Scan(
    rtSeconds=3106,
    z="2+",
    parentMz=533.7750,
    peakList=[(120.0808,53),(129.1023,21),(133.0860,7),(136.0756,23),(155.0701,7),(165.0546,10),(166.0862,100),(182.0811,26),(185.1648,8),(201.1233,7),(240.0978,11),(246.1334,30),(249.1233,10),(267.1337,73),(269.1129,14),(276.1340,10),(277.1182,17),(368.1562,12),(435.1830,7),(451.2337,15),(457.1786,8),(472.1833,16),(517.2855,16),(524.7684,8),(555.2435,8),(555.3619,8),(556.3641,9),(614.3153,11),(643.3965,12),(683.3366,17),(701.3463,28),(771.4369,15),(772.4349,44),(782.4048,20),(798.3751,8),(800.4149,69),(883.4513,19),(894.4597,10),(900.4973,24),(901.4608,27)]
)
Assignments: {"y1 +F": 166.0862, "y2 +T": 267.1337, "b5": 614.3153, "b6 +S": 701.3463, "b7 +V": 800.4149, "b8 +T": 901.4608, "b8(2+)": 451.2337, "y2-H2O": 249.1233, "b6-H2O": 683.3366, "b7-H2O": 782.4048, "b8-H2O": 883.4513, "p-H2O(2+)": 524.7684, "internal VT": 201.1233, "immonium F": 120.0808}
Call: KVQEESVTF
Confidence: firm
Mods: none; Elemental formula: C47H75N11O17; Error: +1.1 ppm; Intensity explained: 55%; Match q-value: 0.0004; Protein: Cell cycle checkpoint protein RAD1 (RAD1, O60671); Species: Homo sapiens; Order taken from the database: K1-E5

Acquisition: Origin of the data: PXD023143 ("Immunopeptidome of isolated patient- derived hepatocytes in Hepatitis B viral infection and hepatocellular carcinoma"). Sampled organism(s): Homo sapiens. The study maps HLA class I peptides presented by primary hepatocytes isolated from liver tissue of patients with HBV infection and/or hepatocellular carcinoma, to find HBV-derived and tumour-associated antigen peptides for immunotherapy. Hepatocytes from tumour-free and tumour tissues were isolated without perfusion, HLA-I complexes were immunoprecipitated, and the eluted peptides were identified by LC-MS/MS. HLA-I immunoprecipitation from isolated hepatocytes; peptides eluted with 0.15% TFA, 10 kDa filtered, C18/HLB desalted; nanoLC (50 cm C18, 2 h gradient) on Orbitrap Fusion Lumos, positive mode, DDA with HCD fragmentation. Experimental condition: extract: HLA-I bound peptides (immunoprecipitation). The peptides under study were measured in the absence of a protease digestion step. The mass spectrometer used was Orbitrap Fusion Lumos, with HCD as the fragmentation method.